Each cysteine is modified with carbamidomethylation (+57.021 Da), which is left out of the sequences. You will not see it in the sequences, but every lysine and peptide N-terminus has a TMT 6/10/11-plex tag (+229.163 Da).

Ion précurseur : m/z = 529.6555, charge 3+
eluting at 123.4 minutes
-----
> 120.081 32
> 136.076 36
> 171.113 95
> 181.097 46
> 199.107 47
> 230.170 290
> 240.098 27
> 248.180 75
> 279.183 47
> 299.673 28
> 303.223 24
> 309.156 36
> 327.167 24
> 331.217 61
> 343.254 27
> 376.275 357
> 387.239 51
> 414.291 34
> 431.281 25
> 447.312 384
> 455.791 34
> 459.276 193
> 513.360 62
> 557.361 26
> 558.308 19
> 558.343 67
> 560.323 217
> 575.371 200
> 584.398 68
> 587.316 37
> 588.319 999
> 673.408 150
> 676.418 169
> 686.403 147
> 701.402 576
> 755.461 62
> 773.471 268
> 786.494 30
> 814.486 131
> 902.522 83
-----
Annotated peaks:
y1 376.275
y2 447.312
y3 575.371
y4 676.418
y5 773.471
y5(2+) 387.239
b1 331.217
b2 459.276
b3 588.319
b4 701.402
b5 814.486
y3-18 557.361
y3-17 558.343
y5-18 755.461
a1 303.223
a2 431.281
a3 560.323
a4 673.408
a5 786.494
internal-PT-28 171.113
internal-PT-18 181.097
internal-PT 199.107
internal-PTQ-18 309.156
internal-PTQ 327.167
tag ion 230.170
Proposed peptides:
1. TQEIIPTQAK, probability 0.99
Formula: C65[13C]8H125N15[15N]2O21 | Precursor mass error: +0.1 ppm | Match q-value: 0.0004 | From protein: Conserved oligomeric Golgi complex subunit 1 (COG1, Q8WTW3) | Position in protein: 657-666 | Neutral mass: 1585.945 Da | Order taken from the database: none

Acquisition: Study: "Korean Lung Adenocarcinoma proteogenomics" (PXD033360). Organism of origin: Homo sapiens. Sample conditions: material: lung tissue; clinical group: never-smoker lung adenocarcinoma without EGFR or ALK alteration; extract: tryptic peptides, high-pH reversed-phase fraction, global proteome; fraction: 20. Protease for the digest: trypsin. The instrument was Q Exactive, and the fragmentation method was HCD.